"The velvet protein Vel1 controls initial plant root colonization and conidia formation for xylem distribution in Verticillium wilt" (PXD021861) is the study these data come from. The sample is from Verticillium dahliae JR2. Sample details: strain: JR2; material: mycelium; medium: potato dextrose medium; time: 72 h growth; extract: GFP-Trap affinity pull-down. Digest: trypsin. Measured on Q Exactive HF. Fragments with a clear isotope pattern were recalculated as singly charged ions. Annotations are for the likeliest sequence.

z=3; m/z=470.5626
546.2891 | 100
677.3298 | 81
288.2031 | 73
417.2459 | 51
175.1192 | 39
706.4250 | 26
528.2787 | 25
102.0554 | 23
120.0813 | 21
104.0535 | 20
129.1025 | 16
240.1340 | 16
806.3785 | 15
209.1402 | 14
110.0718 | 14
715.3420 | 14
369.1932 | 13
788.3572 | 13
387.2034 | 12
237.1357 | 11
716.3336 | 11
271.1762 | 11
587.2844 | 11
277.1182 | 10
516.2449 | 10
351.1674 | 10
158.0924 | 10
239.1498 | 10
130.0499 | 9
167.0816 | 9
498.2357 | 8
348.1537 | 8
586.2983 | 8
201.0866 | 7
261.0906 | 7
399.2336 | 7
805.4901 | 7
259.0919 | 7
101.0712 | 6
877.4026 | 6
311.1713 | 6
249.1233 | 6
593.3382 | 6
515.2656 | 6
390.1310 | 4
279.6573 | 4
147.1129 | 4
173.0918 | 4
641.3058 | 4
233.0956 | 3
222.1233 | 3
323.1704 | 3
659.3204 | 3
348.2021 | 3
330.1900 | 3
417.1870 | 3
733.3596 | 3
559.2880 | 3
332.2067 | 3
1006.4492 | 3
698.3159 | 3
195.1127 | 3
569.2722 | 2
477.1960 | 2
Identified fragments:
- y1, 175.1192
- y2, 288.2031
- y3, 417.2459
- y4, 546.2891
- y5, 677.3298
- y6, 806.3785
- y7, 877.4026
- y8, 1006.4492
- y10²⁺, 641.3058
- b6, 733.3596
- y1-NH3, 158.0924
- y2-NH3, 271.1762
- y3-H2O, 399.2336
- y4-H2O, 528.2787
- y5-H2O, 659.3204
- y6-H2O, 788.3572
- b2-H2O, 239.1498
- b2-NH3, 240.1340
- b3-NH3, 387.2034
- b4-H2O, 515.2656
- b4-NH3, 516.2449
- b5-H2O, 586.2983
- b5-NH3, 587.2844
- b6-H2O, 715.3420
- b6-NH3, 716.3336
- a1, 101.0712
- int. EA-CO, 173.0918
- int. EA, 201.0866
- int. EM-CO, 233.0956
- int. FE-CO, 249.1233
- int. EE, 259.0919
- int. EM, 261.0906
- int. FE, 277.1182
- int. FEA, 348.1537
- int. EME, 390.1310
- int. FEAE, 477.1960
- imm. E, 102.0554
- imm. M, 104.0535
- imm. F, 120.0813
Interpretation: QKFEAEMEEIR (prob. 99%)
Mods: none; Molecular formula: C60H96N16O21S; Error: +0.2 ppm; Matched intensity: 78%; Cleavages seen: 9 of 10; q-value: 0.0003; Protein's organism: Verticillium dahliae; Measured neutral mass: 1408.666 Da